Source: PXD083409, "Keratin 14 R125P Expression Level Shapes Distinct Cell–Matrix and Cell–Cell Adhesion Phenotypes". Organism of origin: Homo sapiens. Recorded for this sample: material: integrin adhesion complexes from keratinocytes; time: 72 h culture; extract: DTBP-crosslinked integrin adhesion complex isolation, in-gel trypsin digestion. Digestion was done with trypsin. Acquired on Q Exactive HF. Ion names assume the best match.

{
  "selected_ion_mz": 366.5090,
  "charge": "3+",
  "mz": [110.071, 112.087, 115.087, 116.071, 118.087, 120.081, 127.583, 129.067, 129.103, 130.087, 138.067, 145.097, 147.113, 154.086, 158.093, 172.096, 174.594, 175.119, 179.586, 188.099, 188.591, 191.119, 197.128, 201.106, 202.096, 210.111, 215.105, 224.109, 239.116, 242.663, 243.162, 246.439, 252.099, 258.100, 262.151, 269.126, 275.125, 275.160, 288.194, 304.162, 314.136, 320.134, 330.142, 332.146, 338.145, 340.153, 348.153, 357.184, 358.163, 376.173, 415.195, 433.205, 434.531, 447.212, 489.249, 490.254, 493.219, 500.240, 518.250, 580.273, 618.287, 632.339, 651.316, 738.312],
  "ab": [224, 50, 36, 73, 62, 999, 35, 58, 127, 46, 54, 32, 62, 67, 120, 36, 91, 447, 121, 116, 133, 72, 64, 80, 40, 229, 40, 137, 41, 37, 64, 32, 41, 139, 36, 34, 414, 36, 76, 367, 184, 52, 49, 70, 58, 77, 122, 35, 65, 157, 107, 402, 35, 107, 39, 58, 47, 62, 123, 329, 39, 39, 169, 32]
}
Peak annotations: y1 at 175.12 | y2 at 304.16 | y3 at 433.21 | y4 at 580.27 | y5 at 651.32 | b2 at 275.13 | b2^2 at 138.07 | b3 at 376.17 | b3^2 at 188.59 | b4 at 447.21 | b4^2 at 224.11 | b5 at 518.25 | y1-NH3 at 158.09 | y3-H2O at 415.20 | b3-H2O at 358.16 | b3-H2O^2 at 179.59 | b4-H2O^2 at 215.11 | b5-H2O at 500.24 | a5 at 490.25 | int HT at 239.12 | int AFE at 348.15 | immonium H at 110.07 | immonium R-NH3 at 112.09 | immonium F at 120.08
First choice: HHTAAFEER
P(correct): 0.99
Modified residues: none
Molecular formula: C47H68N16O15
Error: +0.2 ppm
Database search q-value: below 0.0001
Organism: Homo sapiens
Order not fixed by the main ion series: none